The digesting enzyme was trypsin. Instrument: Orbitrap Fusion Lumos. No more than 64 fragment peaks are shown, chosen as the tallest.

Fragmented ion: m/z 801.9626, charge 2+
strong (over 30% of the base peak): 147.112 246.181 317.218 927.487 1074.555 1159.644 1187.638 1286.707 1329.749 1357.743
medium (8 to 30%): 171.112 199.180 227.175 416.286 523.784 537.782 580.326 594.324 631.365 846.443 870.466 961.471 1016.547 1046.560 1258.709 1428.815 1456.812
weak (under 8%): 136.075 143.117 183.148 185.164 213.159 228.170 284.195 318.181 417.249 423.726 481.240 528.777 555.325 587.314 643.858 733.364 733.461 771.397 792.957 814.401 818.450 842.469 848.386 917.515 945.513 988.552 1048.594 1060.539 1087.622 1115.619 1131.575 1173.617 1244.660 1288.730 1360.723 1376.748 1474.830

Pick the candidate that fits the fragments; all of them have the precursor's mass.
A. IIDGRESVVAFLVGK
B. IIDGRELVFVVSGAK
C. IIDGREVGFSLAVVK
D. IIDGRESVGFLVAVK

Answer: D
Matched b and y fragment ions: 13 for A, 7 for B, 14 for C and 21 for D.

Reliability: very strong, 99%
Peak assignments: 147.112 [y1] | 246.181 [y2] | 317.218 [y3] | 416.286 [y4] | 733.461 [y7] | 1048.594 [y10] | 631.365 [y12++] | 1376.748 [y13] | 227.175 [b2] | 555.325 [b5] | 771.397 [b7] | 870.466 [b8] | 927.487 [b9] | 1074.555 [b10] | 537.782 [b10++] | 1187.638 [b11] | 594.324 [b11++] | 1286.707 [b12] | 643.858 [b12++] | 1357.743 [b13] | 1456.812 [b14] | 228.170 [y2-H2O] | 528.777 [b10-H2O++] | 199.180 [a2] | 842.469 [a8] | 1046.560 [a10] | 1159.644 [a11] | 1258.709 [a12] | 1329.749 [a13] | 1428.815 [a14] | 792.957 [prec-H2O++] | 143.117 [internal VA-CO] | 171.112 [internal VA] | 185.164 [internal LV-CO] | 213.159 [internal LV] | 284.195 [internal LVA] | 318.181 [internal GFL] | 417.249 [internal VGFL]